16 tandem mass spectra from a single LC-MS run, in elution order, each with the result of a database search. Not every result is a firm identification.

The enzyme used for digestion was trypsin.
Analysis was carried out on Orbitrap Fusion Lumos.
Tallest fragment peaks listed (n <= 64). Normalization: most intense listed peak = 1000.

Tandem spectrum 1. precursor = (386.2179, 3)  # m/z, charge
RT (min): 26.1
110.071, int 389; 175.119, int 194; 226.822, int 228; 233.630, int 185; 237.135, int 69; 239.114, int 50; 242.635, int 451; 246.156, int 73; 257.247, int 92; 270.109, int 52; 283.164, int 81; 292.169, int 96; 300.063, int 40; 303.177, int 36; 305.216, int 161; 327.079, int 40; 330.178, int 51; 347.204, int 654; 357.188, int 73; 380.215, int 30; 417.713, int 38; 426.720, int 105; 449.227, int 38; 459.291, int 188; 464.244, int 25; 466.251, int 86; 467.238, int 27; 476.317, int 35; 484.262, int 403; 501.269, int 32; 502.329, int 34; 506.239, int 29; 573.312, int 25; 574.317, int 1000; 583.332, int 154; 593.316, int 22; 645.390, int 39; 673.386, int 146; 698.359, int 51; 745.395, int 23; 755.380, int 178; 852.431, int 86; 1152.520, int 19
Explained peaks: 175.119 y1 +R, 246.156 y2 +A, 347.204 y3 +T, 484.262 y4 +H, 242.635 y4++, 583.332 y5 +V, 292.169 y5++, 698.359 y6 +D, 755.380 y7 +G, 459.291 b2 +[TMTpro]-PG, 574.317 b3 +D, 673.386 b4 +V, 330.178 y3-NH3, 466.251 y4-H2O, 467.238 y4-NH3, 233.630 y4-H2O++, 283.164 y5-H2O++, 645.390 a4, 380.215 precursor-H2O+++, 237.135 internal VH, 239.114 internal HT, 110.071 immonium H, 305.216 whole tag
Top hit: [TMTpro]-PGDVHTAR (0.99)
Mods: a TMTpro tag on the N-terminus
Formula: C43[13C]7H82N14[15N]2O15
Precursor mass error: -0.2 ppm
Backbone bonds with an ion: 7 of 7

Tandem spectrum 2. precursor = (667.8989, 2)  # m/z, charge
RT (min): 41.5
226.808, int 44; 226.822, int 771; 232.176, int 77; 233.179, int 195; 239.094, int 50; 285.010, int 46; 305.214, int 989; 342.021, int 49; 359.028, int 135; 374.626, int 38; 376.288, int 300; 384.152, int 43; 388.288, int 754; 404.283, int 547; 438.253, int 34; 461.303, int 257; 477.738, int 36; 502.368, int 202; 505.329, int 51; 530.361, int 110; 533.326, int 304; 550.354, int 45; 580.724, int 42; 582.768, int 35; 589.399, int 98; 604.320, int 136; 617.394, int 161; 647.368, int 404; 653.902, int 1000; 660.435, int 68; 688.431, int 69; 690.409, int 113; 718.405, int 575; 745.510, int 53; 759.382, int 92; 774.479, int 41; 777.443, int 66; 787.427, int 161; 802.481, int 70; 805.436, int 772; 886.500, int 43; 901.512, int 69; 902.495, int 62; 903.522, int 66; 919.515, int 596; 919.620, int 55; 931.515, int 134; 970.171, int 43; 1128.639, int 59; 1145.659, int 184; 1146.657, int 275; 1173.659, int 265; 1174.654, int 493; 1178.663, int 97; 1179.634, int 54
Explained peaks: no assignments
Top hit: no reliable match

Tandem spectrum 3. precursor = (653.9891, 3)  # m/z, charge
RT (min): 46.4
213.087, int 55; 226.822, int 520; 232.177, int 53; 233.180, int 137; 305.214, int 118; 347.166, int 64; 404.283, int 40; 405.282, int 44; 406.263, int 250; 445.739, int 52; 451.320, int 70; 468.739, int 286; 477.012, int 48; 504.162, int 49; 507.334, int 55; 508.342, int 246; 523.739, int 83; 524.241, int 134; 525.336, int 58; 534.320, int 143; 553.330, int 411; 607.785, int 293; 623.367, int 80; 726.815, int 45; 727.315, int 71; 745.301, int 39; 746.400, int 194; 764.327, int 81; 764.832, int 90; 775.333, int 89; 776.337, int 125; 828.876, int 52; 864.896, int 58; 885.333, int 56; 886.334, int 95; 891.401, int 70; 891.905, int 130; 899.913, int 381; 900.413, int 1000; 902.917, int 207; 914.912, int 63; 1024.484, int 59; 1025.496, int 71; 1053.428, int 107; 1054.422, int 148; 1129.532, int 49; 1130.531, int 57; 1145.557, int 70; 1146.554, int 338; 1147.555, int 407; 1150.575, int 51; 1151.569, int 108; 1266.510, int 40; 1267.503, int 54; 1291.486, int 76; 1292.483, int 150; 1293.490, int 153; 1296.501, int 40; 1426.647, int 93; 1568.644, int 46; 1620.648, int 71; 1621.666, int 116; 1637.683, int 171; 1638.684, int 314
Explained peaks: 451.320 y1 +K[TMTpro], 508.342 y2 +G, 468.739 y5++ +YQD[Cation:Na], 607.785 y7++ +YD, 1426.647 y9 +PD, 406.263 b1 +[TMTpro]-T, 534.320 b2 +Q, 746.400 b4 +PD, 1024.484 b6 +YD, 305.214 whole tag
Top hit: [TMTpro]-TQPDYDYQDGK[TMTpro], carrying a sodium ion in place of a proton (+21.982 Da) at an undetermined site (0.90)

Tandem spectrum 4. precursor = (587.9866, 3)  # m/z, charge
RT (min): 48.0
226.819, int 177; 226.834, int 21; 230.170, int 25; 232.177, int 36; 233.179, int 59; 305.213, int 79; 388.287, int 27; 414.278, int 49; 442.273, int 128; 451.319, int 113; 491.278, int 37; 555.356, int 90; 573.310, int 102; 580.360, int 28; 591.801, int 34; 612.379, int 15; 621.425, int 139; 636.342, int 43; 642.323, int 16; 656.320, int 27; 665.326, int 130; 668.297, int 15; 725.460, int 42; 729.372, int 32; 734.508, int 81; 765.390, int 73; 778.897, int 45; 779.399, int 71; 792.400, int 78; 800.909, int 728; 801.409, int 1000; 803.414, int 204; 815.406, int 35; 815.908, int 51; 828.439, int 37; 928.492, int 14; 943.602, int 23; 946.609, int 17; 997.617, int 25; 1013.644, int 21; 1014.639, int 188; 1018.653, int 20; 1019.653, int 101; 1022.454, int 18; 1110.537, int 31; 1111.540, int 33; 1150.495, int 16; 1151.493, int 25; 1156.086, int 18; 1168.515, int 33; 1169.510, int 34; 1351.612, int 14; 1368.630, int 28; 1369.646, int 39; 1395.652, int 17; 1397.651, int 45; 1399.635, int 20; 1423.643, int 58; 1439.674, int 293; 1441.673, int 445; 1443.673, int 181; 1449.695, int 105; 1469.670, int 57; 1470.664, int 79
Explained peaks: no assignments
Top hit: no peptide assigned

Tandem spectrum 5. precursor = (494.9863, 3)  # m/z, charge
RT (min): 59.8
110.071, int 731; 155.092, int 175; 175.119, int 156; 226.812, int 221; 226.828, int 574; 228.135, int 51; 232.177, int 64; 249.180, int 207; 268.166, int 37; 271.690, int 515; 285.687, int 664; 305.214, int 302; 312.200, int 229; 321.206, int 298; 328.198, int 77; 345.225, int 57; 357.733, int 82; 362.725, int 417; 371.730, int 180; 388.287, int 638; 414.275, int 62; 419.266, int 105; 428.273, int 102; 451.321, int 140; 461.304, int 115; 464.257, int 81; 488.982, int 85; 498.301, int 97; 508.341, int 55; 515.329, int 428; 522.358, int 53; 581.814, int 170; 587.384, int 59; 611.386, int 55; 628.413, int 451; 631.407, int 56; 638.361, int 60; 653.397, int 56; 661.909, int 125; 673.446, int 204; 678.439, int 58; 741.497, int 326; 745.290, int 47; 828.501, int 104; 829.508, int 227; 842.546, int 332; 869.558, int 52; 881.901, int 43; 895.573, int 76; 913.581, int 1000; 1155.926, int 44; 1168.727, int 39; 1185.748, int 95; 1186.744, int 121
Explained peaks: 175.119 y1 +R, 345.225 y3 +GL, 515.329 y5 +GL, 628.413 y6 +L, 741.497 y7 +L, 842.546 y8 +T, 913.581 y9 +A, 673.446 y10++ +K[TMTpro], 285.687 b2++ +HK[TMTpro], 321.206 b3++ +A, 371.730 b4++ +T, 428.273 b5++ +L, 328.198 y3-NH3, 498.301 y5-NH3, 611.386 y6-NH3, 895.573 y9-H2O, 312.200 b3-H2O++, 362.725 b4-H2O++, 419.266 b5-H2O++, 488.982 precursor-H2O+++, 228.135 internal GLG, 110.071 immonium H, 305.214 whole tag
Top hit: HK[TMTpro]ATLLGLGLR (0.99)
Mods: a TMTpro tag on K2
Formula: C61[13C]7H120N18[15N]2O16
Precursor mass error: +0.3 ppm
Backbone bonds with an ion: 8 of 10

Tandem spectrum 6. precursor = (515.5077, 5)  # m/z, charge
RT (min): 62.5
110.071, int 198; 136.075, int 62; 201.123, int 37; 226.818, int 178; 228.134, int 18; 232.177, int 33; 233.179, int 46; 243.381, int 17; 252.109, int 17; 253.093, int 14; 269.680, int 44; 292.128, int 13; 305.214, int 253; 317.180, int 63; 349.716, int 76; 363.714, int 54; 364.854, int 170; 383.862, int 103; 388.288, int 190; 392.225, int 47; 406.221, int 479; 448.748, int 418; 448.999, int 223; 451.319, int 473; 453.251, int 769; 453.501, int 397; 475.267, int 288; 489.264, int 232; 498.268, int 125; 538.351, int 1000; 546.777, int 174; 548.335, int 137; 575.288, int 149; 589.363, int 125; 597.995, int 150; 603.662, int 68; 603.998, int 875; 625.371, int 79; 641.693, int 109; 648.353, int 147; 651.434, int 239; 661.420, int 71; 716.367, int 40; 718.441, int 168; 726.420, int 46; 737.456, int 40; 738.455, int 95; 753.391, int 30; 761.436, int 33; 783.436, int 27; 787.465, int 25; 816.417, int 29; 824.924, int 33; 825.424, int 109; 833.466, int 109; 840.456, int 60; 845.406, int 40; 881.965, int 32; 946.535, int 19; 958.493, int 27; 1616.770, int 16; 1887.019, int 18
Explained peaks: 451.319 y1 +K[TMTpro], 538.351 y2 +S, 269.680 y2++, 651.434 y3 +I, 589.363 b4, 726.420 b5 +H, 363.714 b5++, 783.436 b6 +G, 392.225 b6++, 840.456 b7 +G, 489.264 b8++ +H, 546.777 b9++ +N[Deamidated], 364.854 b9+++, 575.288 b10++ +G, 383.862 b10+++, 603.998 b13+++ +LK[TMTpro]D, 641.693 b14+++ +I, 201.123 internal IS, 252.109 internal GGH, 253.093 internal HN[Deamidated], 548.335 internal K[TMTpro]D, 661.420 internal LK[TMTpro]D, 718.441 internal N[Deamidated]GLK[TMTpro], 110.071 immonium H, 305.214 whole tag
Top hit: [TMTpro]-LGGGHGGHN[Deamidated]GLK[TMTpro]DIISK[TMTpro] (0.90)
Mods: a TMTpro tag on the N-terminus, deamidation on N9, a TMTpro tag on K12 and a TMTpro tag on K17
Formula: C95[13C]21H192N26[15N]6O32
Precursor mass error: +4.4 ppm
Backbone bonds with an ion: 11 of 16

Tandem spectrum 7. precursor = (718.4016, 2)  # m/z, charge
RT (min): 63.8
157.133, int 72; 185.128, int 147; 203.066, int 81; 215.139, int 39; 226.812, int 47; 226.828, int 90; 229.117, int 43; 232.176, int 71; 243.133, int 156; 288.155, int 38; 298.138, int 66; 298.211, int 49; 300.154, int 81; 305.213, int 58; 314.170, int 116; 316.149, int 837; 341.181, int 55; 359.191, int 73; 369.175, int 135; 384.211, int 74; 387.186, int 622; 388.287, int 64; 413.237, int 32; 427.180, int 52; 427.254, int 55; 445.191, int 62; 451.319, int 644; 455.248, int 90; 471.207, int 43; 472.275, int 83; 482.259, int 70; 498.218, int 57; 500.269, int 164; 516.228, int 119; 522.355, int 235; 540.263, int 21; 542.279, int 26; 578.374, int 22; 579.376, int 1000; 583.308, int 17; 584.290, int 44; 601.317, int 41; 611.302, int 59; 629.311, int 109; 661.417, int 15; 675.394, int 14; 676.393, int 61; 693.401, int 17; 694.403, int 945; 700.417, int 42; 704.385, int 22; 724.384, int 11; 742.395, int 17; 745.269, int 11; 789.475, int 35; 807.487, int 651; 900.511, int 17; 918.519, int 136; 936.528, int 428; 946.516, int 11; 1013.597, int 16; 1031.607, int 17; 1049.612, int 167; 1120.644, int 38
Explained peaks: 451.319 y1 +K[TMTpro], 522.355 y2 +A, 579.376 y3 +G, 694.403 y4 +D, 807.487 y5 +L, 936.528 y6 +E, 1049.612 y7 +L, 1120.644 y8 +A, 203.066 b2 +SD, 316.149 b3 +L, 387.186 b4 +A, 500.269 b5 +L, 629.311 b6 +E, 742.395 b7 +L, 676.393 y4-H2O, 789.475 y5-H2O, 918.519 y6-H2O, 1031.607 y7-H2O, 298.138 b3-H2O, 369.175 b4-H2O, 482.259 b5-H2O, 611.302 b6-H2O, 724.384 b7-H2O, 288.155 a3, 359.191 a4, 472.275 a5, 601.317 a6, 157.133 internal LA-CO, 185.128 internal LA, 215.139 internal LE-CO, 229.117 internal DL, 243.133 internal LE, 298.211 internal LAL, 300.154 internal DLA, 314.170 internal ALE, 413.237 internal DLAL, 427.254 internal LALE, 305.213 whole tag
Top hit: SDLALELDGAK[TMTpro] (0.99)
Mods: a TMTpro tag on K11
Formula: C56[13C]7H107N13[15N]2O22
Precursor mass error: -0.3 ppm
Backbone bonds with an ion: 9 of 10

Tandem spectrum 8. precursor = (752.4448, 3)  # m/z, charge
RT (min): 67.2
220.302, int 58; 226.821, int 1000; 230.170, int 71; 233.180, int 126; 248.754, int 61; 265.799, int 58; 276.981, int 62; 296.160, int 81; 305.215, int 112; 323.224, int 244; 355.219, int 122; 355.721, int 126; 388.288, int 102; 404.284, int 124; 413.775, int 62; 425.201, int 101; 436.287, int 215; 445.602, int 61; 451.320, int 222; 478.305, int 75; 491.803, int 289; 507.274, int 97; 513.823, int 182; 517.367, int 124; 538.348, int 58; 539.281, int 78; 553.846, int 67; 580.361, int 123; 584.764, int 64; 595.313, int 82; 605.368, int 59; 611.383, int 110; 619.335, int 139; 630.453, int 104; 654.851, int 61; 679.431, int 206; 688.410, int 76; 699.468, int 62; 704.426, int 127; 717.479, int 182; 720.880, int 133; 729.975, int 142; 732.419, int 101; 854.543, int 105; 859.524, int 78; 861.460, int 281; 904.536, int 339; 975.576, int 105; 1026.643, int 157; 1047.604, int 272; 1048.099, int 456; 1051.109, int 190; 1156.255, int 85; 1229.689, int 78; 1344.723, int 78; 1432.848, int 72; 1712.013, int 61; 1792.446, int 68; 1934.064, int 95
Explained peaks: 451.320 y1 +K[TMTpro], 580.361 y2 +E, 679.431 y3 +V, 904.536 y5 +PQ, 975.576 y6 +A, 404.284 b1 +[TMTpro]-V, 517.367 b2 +L, 630.453 b3 +L, 717.479 b4 +S, 854.543 b5 +H, 861.460 y13-NH3++, 699.468 b4-H2O, 305.215 whole tag
Top hit: [TMTpro]-VLLSHQ[Deamidated]PSLAPQVEK[TMTpro] (0.45); or [TMTpro]-VLLSHQPSLAPQVEK[TMTpro] isolated at M+1 (0.45)

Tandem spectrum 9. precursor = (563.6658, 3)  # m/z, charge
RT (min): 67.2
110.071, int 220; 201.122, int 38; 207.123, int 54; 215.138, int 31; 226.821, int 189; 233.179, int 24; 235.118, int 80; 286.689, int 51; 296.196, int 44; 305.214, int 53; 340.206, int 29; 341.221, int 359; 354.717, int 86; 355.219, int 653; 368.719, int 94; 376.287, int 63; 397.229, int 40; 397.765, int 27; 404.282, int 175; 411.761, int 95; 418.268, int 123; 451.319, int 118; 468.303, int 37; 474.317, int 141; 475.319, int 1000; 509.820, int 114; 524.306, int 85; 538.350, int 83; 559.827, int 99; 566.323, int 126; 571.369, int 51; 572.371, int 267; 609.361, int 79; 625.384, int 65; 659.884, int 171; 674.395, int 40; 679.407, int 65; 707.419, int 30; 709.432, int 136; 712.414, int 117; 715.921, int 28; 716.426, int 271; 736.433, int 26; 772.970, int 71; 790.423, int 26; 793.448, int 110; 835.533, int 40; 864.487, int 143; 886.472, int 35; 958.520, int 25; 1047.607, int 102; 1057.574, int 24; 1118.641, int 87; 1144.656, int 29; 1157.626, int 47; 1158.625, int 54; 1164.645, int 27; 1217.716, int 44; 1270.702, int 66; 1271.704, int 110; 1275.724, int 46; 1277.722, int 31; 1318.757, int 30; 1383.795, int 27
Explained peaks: 451.319 y1 +K[TMTpro], 538.350 y2 +S, 625.384 y3 +S, 712.414 y4 +S, 566.323 b3 +[TMTpro]-GFG, 679.407 b4 +I, 736.433 b5 +G, 793.448 b6 +G, 864.487 b7 +A, 305.214 whole tag
Top hit: [TMTpro]-GFGIGGAISSSK[TMTpro] (0.90)
Mods: a TMTpro tag on the N-terminus and a TMTpro tag on K12
Formula: C63[13C]14H127N15[15N]4O22
Precursor mass error: +0.1 ppm
Backbone bonds with an ion: 9 of 11

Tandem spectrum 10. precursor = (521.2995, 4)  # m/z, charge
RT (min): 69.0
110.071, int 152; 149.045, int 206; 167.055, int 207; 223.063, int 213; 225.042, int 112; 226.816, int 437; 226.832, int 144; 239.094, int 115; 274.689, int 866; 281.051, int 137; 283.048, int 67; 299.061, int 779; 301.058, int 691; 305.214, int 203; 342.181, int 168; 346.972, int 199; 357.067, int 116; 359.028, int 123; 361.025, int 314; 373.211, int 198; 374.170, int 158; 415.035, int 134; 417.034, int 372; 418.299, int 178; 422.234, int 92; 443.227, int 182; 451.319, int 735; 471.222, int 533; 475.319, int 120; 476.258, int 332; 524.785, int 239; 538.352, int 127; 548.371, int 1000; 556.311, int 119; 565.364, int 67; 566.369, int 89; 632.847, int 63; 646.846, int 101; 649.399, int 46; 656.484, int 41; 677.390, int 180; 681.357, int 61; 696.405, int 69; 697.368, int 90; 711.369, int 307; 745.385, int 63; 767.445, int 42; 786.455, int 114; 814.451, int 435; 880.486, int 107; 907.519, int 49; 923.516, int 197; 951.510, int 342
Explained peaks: 451.319 y1 +K[TMTpro], 548.371 y2 +P, 274.689 y2++, 418.299 b1 +[TMTpro]-L, 475.319 b2 +G, 677.390 b3 +W[Oxidation], 814.451 b4 +H, 951.510 b5 +H, 476.258 b5++, 524.785 b6++ +P, 646.846 b8++ +PF, 711.369 b9++ +E, 649.399 a3, 786.455 a4, 923.516 a5, 342.181 internal PPF, 374.170 internal PFE, 471.222 internal PPFE, 681.357 internal PPFEIP, 110.071 immonium H, 305.214 whole tag
Top hit: [TMTpro]-LGW[Oxidation]HHPPFEIPK[TMTpro] (0.75); or none of these (0.25)

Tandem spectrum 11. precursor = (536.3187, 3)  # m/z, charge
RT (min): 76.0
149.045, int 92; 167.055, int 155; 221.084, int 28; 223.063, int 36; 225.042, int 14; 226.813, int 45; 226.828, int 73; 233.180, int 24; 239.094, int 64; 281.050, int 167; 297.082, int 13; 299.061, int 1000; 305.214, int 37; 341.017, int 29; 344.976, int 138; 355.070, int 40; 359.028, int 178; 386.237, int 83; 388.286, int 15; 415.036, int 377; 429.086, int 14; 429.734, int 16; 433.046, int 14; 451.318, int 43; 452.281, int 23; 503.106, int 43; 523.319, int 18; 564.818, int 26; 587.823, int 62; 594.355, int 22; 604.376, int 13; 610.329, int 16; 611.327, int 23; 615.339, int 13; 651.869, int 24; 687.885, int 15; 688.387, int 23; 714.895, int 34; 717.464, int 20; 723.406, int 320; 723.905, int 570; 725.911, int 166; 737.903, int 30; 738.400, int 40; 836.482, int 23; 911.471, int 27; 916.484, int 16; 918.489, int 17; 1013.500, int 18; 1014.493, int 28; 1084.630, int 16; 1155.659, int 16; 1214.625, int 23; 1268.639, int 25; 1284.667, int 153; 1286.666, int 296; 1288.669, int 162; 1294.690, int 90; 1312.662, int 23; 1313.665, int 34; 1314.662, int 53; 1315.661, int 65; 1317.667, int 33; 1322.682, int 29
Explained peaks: no assignments
Top hit: no peptide assigned

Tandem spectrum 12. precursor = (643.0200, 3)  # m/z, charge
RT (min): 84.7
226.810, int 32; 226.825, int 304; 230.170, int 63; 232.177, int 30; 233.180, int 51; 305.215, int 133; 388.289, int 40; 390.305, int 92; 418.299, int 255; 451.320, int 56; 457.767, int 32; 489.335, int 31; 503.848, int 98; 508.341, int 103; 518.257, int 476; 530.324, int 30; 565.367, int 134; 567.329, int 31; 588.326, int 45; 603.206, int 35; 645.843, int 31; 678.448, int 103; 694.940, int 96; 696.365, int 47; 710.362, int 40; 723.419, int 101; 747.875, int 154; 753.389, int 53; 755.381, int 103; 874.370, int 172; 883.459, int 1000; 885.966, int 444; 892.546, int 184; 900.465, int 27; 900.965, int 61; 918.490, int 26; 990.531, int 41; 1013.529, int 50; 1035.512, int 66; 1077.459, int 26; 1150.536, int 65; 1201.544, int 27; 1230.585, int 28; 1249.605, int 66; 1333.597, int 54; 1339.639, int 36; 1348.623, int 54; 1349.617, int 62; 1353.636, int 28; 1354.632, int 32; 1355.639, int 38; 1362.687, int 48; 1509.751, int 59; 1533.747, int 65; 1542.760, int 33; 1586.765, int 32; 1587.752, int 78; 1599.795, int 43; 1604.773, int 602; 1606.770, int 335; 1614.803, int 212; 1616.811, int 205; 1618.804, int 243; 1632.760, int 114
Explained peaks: 451.320 y1 +K[TMTpro], 508.341 y2 +G, 1035.512 y7, 518.257 y7++, 1150.536 y8 +D, 1249.605 y9 +V, 1362.687 y10 +I, 1509.751 y11 +F, 755.381 y11++, 418.299 b1 +[TMTpro]-L, 565.367 b2 +F, 678.448 b3 +I, 892.546 b5 +VD, 390.305 a1, 305.215 whole tag
Top hit: [TMTpro]-LFIVDSMASEGK[TMTpro] with a sodium ion in place of a proton (+21.982 Da) (unlocalised) (0.90)

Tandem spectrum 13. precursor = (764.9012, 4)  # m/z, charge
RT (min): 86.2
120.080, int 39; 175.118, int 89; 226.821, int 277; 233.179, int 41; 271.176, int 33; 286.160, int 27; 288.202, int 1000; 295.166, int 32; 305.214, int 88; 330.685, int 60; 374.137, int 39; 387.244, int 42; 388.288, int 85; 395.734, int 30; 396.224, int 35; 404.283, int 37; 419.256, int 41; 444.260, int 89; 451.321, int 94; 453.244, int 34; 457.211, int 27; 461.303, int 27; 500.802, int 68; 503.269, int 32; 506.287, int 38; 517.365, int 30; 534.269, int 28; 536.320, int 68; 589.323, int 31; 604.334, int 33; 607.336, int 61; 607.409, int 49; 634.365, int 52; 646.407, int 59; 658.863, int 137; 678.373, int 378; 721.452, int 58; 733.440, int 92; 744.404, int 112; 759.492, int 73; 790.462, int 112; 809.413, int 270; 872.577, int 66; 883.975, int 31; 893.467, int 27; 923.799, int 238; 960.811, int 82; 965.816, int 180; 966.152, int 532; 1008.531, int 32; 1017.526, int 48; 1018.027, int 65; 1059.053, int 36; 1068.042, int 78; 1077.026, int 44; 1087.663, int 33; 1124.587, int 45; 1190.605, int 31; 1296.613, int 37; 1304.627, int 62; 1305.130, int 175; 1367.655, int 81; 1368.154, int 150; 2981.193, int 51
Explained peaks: 175.118 y1 +R, 288.202 y2 +L, 534.269 y4 +MD, 744.404 y6 +PI, 893.467 y12++, 1017.526 y14++ +TF, 1068.042 y15++ +T, 419.256 b1 +[TMTpro]-N, 506.287 b2 +S, 607.336 b3 +T, 678.373 b4 +A, 809.413 b5 +M, 1124.587 b8 +LTT, 271.176 y2-NH3, 1059.053 y15-H2O++, 589.323 b3-H2O, 457.211 internal PIMD, 120.080 immonium F, 305.214 whole tag, 1018.027 y14++ 13C
Top hit: [TMTpro]-NSTAMLTTFNEVNMK[TMTpro]PIMDLR plus a sodium ion in place of a proton (+21.982 Da), site not determined (0.90)

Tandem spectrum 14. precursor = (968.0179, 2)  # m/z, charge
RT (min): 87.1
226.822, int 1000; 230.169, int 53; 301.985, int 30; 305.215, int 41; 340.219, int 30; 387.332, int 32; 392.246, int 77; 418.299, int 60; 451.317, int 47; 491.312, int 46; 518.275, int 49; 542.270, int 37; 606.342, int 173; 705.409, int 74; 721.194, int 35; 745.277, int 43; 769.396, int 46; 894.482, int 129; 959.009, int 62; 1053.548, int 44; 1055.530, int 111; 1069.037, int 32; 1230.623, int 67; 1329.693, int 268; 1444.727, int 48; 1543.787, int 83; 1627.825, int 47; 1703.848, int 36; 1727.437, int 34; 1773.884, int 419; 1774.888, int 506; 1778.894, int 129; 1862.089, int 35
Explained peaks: 542.270 y4, 769.396 y7 +AGV, 1230.623 y11, 1329.693 y12 +V, 1444.727 y13 +D, 1543.787 y14 +V, 392.246 b1 +[TMTpro]-S, 491.312 b2 +V, 606.342 b3 +D, 705.409 b4 +V, 1053.548 b7 +GTW[Trp->Kynurenin], 1055.530 y9-NH3, 959.009 precursor-H2O++, 305.215 whole tag
Top hit: [TMTpro]-SVDVGTW[Trp->Kynurenin]IAGVGYRF (0.90)
Mods: a TMTpro tag on the N-terminus and oxidation to kynurenine on W7
Formula: C83[13C]7H136N20[15N]2O25
Precursor mass error: -0.5 ppm
Backbone bonds with an ion: 7 of 14

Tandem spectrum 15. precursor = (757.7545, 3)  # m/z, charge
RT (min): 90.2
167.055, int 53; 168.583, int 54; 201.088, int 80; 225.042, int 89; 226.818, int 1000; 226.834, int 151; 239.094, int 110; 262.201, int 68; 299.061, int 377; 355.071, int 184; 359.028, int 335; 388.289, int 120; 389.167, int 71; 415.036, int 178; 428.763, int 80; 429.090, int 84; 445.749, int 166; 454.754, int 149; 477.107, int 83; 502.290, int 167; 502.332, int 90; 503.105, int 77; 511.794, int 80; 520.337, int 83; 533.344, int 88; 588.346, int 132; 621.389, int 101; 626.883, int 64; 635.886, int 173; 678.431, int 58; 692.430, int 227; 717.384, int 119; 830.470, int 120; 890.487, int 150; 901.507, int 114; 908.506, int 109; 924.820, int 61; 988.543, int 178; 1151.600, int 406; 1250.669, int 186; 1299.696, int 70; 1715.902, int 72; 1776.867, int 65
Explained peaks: 588.346 y5, 717.384 y6 +E, 830.470 y7 +L, 901.507 y8 +A, 988.543 y9 +S, 1151.600 y10 +Y, 1250.669 y11 +V, 520.337 b2 +K[TMTpro]S, 621.389 b3 +T, 692.430 b4 +A, 908.506 b6 +ES, 454.754 b6++, 502.332 b2-H2O, 890.487 b6-H2O, 445.749 b6-H2O++, 502.290 b7-H2O++, 389.167 internal STAE
Top hit: K[TMTpro]STAESIVYSALETLAQR (0.80); or [TMTpro]-KSTAESIVYSALETLAQR (0.20)

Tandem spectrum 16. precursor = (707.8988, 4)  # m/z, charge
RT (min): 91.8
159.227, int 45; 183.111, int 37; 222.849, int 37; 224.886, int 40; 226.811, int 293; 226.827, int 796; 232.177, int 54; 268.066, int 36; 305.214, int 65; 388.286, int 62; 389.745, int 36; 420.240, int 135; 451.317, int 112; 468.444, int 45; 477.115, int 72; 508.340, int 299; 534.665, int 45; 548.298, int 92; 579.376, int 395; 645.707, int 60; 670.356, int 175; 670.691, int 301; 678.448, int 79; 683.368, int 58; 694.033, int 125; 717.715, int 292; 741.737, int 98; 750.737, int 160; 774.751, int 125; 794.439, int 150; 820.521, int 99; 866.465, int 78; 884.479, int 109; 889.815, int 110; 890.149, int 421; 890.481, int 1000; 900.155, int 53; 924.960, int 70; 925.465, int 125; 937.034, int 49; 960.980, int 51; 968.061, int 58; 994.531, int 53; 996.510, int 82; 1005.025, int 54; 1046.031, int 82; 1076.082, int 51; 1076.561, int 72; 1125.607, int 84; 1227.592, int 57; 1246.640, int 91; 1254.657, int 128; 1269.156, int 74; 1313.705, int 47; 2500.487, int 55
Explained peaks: 451.317 y1 +K[TMTpro], 508.340 y2 +G, 579.376 y3 +A, 678.448 y4 +V, 820.521 y6 +AA, 534.665 y10+++, 968.061 y13++ +FAD, 645.707 y13+++, 420.240 b1 +[TMTpro]-D, 548.298 b3 +AG, 1227.592 b9, 1005.025 b13++, 1076.082 b15++ +AA, 1125.607 b16++ +V, 996.510 b13-NH3++, 305.214 whole tag
Top hit: [TMTpro]-DAGFQAFADK[TMTpro]VLDAAVAGK[TMTpro] and a sodium ion in place of a proton (+21.982 Da), position not fixed by the fragments (0.90)